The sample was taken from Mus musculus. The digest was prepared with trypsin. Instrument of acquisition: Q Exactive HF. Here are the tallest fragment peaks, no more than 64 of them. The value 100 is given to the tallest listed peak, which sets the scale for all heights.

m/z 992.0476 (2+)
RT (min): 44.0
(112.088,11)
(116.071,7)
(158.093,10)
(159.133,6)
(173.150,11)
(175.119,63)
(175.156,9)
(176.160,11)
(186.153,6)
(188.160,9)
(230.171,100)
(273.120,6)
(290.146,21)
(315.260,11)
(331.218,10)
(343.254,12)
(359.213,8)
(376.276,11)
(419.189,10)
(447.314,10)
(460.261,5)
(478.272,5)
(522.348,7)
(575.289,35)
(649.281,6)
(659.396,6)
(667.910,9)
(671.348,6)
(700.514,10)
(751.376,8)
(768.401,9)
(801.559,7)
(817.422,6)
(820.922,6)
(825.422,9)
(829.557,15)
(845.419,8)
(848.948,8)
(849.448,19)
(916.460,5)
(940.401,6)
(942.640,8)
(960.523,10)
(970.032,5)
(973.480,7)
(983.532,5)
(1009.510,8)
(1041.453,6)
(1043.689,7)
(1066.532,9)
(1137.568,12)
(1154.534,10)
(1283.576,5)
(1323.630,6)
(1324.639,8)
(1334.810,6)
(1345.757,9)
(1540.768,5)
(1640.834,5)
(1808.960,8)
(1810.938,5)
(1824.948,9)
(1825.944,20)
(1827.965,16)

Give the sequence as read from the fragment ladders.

For precursor m/z 992.0476 and charge 2+: neutral mass 1982.081 Da.

With water plus a proton (19.018) as the starting point, the y ladder from the C-terminus reads:
y1 175.119: +156.101 = R
y2 290.146: +115.027 = D
y3 419.189: +129.043 = E
y5 649.281: +230.092 = tentatively E + T, or M + V, order unknown
y7 940.401: +291.120 = tentatively Q + Y, order unknown
y8 1041.453: +101.052 = T
y9 1154.534: +113.081 = L/I
y10 1283.576: +129.042 = E
y11 1640.834: +357.258 = K(+229.16)
Delta (MH+ - last y): 342.25 = L/I with the terminal +229.16

b series, read from the N-terminus, beginning at a proton (1.007):
b1 343.254: +342.247 = L/I with the terminal +229.16
b2 700.514: +357.260 = K(+229.16)
b3 829.557: +129.043 = E
b4 942.640: +113.083 = L/I
b5 1043.689: +101.049 = T
b7 1334.810: +291.121 = tentatively Q + Y, order unknown
b ion 1808.960: +474.150 = a stretch that the mass alone does not identify
Last b -> MH+ - H2O (whole peptide): 156.12 = R

Partial sequence: [TMT6plex]-LK[TMT6plex]ELT(291.121 Da)(230.092 Da)EDR. L = Leu or Ile.

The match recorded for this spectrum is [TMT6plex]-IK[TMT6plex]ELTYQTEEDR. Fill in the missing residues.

- YQ: calculated 291.122, observed 291.121
- TE: calculated 230.090, observed 230.092
The whole peptide comes to 1982.073 Da, against 1982.081 measured.

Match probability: 99%
Fragment matches: whole tag at 230.171, y1 at 175.119, y2 at 290.146, b3 at 829.557, b1 at 343.254, a1 at 315.260, imm R-NH3 at 112.088, y9 at 1154.534, y1-NH3 at 158.093, b2 at 700.514, y3 at 419.189, b7 2+ at 667.910, b11 at 1808.960, b4 at 942.640, b5 at 1043.689, a3 at 801.559, b7-NH3 2+ at 659.396, y2-NH3 at 273.120, y7 at 940.401, y5 at 649.281, b7 at 1334.810, y11 2+ at 820.922, y8 at 1041.453, y10 at 1283.576, y11 at 1640.834, p-NH3 2+ at 983.532